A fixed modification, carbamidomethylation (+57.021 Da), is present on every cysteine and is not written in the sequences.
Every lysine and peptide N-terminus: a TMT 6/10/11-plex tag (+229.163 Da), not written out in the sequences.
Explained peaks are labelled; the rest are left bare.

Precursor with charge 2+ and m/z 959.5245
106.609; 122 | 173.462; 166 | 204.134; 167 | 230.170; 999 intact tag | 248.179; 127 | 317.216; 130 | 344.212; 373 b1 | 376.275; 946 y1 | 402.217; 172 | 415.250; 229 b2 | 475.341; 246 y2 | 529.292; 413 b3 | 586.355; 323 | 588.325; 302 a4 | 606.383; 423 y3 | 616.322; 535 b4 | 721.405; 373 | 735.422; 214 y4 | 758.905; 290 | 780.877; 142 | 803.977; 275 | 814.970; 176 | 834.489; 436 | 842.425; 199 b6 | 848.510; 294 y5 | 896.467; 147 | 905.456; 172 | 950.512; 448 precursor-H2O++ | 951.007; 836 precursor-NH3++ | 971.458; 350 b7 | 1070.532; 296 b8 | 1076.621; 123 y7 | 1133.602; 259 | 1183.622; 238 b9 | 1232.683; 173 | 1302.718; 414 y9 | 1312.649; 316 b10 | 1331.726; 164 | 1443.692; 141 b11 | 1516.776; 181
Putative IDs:
  NANSPEEVLEMVK, probability 0.99
Modifications: only the fixed ones; Molecular formula: C77[13C]8H142N18[15N]2O27S; Share of listed intensity explained: 68%; Cleavages seen: 11 of 12; Observed mass: 1917.034 Da; Residues whose order the peaks leave open: P5-E6

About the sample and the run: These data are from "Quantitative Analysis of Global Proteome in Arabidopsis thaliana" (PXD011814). Organism of origin: Arabidopsis thaliana. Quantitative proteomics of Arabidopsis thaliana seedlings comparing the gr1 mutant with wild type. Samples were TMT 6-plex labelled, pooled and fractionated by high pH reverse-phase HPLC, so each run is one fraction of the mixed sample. The sample: material: seedling. Digest: trypsin. How were the spectra acquired? On Q Exactive, using HCD.